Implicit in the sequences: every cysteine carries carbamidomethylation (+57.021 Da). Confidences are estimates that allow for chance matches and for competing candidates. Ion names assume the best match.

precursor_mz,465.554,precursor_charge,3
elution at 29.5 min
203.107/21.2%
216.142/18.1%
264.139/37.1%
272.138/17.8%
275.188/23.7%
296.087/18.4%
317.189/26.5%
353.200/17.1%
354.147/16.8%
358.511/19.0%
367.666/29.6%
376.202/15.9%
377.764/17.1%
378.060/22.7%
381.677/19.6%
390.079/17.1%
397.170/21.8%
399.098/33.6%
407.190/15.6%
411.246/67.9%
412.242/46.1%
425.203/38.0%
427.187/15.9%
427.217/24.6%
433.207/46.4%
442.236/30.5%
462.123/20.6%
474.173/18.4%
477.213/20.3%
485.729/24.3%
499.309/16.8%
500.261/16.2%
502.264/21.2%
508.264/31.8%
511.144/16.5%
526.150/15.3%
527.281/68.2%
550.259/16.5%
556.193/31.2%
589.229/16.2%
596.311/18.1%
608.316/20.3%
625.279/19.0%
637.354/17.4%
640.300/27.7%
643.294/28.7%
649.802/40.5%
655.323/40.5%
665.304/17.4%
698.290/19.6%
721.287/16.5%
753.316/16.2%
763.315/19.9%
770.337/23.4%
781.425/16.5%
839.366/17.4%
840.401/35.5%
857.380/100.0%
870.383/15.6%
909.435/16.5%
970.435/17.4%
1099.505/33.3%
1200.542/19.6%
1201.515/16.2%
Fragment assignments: 411.246 -> y3; 655.323 -> y5; 770.337 -> y6; 857.380 -> y7; 485.729 -> y8++; 1099.505 -> y9; 550.259 -> y9++; 1200.542 -> y10; 433.207 -> y11+++; 425.203 -> b4; 508.264 -> y4-H2O; 753.316 -> y6-NH3; 839.366 -> y7-H2O; 477.213 -> y8-NH3++; 640.300 -> y11-H2O++; 407.190 -> b4-H2O; 643.294 -> int(PTELSD)
Matches:
1) PPTELSDEDHVR (prob. 0.99)
Modified residues: none; Elemental formula: C58H91N17O23; Intensity explained: 35%; Bonds covered: 8 of 11; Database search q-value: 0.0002; From protein: Uncharacterized protein (CCNA_03604, A0A0H3CDT3); Location: 69-80; Taxon: Caulobacter vibrioides; Measured neutral mass: 1393.640 Da

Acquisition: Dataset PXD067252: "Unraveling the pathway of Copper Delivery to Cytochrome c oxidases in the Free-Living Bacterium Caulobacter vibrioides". Material from Caulobacter vibrioides NA1000 was analysed. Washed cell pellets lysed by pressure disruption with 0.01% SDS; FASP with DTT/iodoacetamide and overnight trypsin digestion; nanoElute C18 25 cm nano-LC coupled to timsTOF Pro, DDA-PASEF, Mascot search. Sample conditions: strain: NA1000; material: whole cells. The proteins were cleaved with trypsin. The spectra were recorded on timsTOF Pro.